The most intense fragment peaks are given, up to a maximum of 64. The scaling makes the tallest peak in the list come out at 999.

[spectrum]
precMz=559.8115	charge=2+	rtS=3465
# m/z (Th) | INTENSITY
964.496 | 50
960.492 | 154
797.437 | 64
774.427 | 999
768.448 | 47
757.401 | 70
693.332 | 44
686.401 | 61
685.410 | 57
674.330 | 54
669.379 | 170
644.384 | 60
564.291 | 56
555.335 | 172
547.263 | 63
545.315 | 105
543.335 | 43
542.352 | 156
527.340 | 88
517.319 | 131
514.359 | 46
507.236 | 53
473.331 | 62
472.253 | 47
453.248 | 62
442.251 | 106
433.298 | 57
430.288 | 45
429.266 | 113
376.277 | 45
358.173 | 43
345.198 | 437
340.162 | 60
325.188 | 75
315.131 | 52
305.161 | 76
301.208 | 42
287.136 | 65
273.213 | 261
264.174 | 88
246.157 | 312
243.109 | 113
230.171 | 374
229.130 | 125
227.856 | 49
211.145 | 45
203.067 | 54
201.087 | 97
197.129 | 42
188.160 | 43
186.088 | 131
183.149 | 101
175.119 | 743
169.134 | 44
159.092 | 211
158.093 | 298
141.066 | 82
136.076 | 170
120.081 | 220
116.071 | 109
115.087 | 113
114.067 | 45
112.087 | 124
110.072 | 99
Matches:
* [+229.1629]-DPINQFR [secure]
PTMs: a TMT 6/10/11-plex tag on the N-terminus; Formula: C47[13C]4H80N13[15N]O14; Precursor error: +0.1 ppm; Bond coverage: 6 of 6; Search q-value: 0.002; Observed mass: 1117.608 Da; Specificity: one end was not made by the enzyme; Order taken from the database: none
Labelled peaks: 112.087 = imm R-NH3, 120.081 = imm F, 158.093 = y1-NH3, 175.119 = y1, 183.149 = PI-CO internal, 211.145 = PI internal, 230.171 = whole tag, 243.109 = NQ internal, 305.161 = y2-NH3, 325.188 = PIN internal, 345.198 = b1, 442.251 = b2, 453.248 = PINQ internal, 527.340 = a3, 547.263 = y4-NH3, 555.335 = b3, 564.291 = y4, 669.379 = b4, 757.401 = y6-NH3, 774.427 = y6, 797.437 = b5

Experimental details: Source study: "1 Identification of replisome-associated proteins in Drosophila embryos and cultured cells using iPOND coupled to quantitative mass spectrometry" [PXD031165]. The sample was obtained from Drosophila melanogaster. Sample conditions: extract: iPOND streptavidin pull-down of EdU-labelled nascent chromatin; multiplexed conditions: EdU pulse and thymidine chase replicates. Digestion was done with trypsin. Dissociation method: HCD.